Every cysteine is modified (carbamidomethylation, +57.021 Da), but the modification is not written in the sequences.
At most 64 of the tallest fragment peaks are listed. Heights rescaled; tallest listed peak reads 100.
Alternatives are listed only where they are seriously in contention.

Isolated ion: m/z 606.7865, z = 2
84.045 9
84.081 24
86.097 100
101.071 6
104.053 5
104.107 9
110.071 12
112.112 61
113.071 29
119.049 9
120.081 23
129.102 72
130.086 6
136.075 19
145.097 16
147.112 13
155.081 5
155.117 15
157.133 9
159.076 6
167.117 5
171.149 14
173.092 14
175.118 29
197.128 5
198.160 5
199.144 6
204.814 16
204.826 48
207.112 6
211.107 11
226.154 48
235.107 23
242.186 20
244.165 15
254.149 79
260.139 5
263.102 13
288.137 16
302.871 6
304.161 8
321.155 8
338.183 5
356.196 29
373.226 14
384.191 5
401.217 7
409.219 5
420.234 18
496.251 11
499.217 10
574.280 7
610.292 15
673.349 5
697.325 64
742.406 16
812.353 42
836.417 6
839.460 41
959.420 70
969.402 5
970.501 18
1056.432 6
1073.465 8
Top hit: (+26)-INFDSNSAYR, fair
Measured neutral mass: 1211.558 Da
Identified fragments:
175.118 y1
338.183 y2
409.219 y3
496.251 y4
610.292 y5
697.325 y6
812.353 y7
959.420 y8
1073.465 y9
254.149 b2
401.217 b3
321.155 y2-NH3
1056.432 y9-NH3
384.191 b3-NH3
499.217 b4-NH3
112.112 a1
226.154 a2
373.226 a3
159.076 int(SA)
207.112 int(AY-CO)
235.107 int(AY)
263.102 int(FD)
86.097 Imm-L/I
120.081 Imm-F
136.075 Imm-Y

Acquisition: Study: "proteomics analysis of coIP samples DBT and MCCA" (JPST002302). The analysed material came from Mus musculus. The proteins were cleaved with trypsin. The fragmentation method was HCD, and the measurements were made on Q Exactive.